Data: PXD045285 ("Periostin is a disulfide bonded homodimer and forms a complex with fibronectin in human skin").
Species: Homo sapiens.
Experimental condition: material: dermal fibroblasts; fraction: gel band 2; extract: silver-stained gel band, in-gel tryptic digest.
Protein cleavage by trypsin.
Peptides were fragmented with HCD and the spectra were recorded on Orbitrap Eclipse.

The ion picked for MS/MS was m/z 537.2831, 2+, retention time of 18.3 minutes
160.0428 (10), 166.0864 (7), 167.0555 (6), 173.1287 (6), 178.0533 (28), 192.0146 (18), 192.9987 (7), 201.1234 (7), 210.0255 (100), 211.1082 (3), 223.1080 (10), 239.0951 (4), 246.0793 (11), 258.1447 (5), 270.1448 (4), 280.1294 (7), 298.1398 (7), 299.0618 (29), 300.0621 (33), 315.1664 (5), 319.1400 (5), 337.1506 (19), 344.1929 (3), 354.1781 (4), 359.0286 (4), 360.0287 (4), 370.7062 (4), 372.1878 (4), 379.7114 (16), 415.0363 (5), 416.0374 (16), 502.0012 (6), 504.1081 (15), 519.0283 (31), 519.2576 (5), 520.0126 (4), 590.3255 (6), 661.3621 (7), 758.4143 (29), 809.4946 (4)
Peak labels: no assignments
Shortlist: no reliable match
Precursor neutral mass: 1072.552 Da